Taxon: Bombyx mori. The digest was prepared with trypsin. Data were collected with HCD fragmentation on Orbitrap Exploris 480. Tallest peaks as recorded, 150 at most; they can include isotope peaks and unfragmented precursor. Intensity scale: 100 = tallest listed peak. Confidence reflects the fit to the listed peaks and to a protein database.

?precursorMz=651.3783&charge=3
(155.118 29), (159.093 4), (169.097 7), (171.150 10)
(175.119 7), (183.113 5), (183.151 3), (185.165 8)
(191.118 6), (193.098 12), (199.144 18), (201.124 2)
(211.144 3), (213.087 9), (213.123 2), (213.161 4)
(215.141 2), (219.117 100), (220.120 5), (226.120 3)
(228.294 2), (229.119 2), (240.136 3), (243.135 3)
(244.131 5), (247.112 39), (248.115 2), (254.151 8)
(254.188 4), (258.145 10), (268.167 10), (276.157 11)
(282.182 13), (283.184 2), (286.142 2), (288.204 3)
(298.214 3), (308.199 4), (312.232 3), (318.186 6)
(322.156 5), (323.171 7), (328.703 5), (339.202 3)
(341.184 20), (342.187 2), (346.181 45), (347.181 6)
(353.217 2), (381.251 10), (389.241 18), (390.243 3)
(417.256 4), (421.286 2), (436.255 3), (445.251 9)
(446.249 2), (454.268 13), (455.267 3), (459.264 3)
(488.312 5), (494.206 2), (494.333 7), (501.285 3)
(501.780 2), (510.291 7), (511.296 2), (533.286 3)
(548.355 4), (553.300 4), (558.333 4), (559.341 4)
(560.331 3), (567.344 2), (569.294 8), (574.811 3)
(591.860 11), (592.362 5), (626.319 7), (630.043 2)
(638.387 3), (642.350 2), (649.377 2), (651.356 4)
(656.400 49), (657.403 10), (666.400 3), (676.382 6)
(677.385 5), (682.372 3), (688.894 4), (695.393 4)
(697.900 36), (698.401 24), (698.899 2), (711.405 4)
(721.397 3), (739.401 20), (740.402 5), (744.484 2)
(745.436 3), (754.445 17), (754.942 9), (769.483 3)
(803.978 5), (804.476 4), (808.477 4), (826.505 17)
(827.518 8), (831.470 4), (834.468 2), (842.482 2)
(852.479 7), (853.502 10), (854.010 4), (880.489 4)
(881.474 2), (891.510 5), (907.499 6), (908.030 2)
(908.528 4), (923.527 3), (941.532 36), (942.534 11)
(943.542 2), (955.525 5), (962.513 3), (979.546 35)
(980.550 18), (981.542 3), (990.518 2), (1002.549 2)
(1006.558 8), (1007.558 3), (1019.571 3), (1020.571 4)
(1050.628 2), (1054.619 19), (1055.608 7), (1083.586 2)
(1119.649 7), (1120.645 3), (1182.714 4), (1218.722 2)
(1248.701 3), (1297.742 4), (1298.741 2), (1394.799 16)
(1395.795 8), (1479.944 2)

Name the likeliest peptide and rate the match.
{"M[+15.9949]VVVLPDKIDGLPAVLEK": "99%"}

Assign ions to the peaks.
276.16 y(2); 389.24 y(3); 488.31 y(4); 656.40 y(6); 328.70 y(6)^2; 769.48 y(7); 826.51 y(8); 941.53 y(9); 1054.62 y(10); 1182.71 y(11); 591.86 y(11)^2; 1297.74 y(12); 649.38 y(12)^2; 1394.80 y(13); 697.90 y(13)^2; 754.45 y(14)^2; 803.98 y(15)^2; 247.11 b(2); 346.18 b(3); 445.25 b(4); 558.33 b(5); 258.15 y(2)-18; 638.39 y(6)-18; 923.53 y(9)-18; 688.89 y(13)-18^2; 745.44 y(14)-18^2; 183.11 b(2)-64; 282.18 b(3)-64; 381.25 b(4)-64; 494.33 b(5)-64; 1119.65 b(11)-64; 219.12 a(2); 318.19 a(3); 417.26 a(4); 630.04 prec-64^3; 169.10 internal-PA; 171.15 internal-VV-28; 183.15 internal-LP-28; 185.17 internal-VL-28; 199.14 internal-VV; 201.12 internal-ID-28; 211.14 internal-LP; 213.09 internal-PD; 213.16 internal-VL; 215.14 internal-LE-28; 229.12 internal-ID; 243.14 internal-LE; 244.13 internal-DK; 268.17 internal-GLP; 286.14 internal-IDG; 298.21 internal-VVV; 312.23 internal-VVL; 339.20 internal-GLPA; 341.18 internal-PDK; 454.27 internal-LPDK; 510.29 internal-PAVLE; 569.29 internal-PDKID; 626.32 internal-PDKIDG; 220.12 a(2)+i; 248.12 b(2)+i; 283.18 b(3)-64+i; 342.19 internal-PDK+i; 347.18 b(3)+i; 390.24 y(3)+i; 455.27 internal-LPDK+i; 511.30 internal-PAVLE+i; 592.36 y(11)^2+i; 657.40 y(6)+i; 698.40 y(13)^2+i; 698.90 y(13)^2+2i; 754.94 y(14)^2+i; 804.48 y(15)^2+i; 942.53 y(9)+i; 943.54 y(9)+2i; 1120.65 b(11)-64+i; 1298.74 y(12)+i; 1395.80 y(13)+i

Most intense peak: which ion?
For m/z 219.117, the assignment is a(2): the first 2 residues (MV), charge 1+, minus CO.

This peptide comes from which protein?
Antichymotrypsin-1 (Q03383), residues 250 to 267 (not unique: other genes encoding it, 1).

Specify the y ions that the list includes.
y2, y3, y4, y6, y7, y8, y9, y10, y11, y12, y13, y14 and y15.

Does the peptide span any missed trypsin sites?
missed=1; after K8.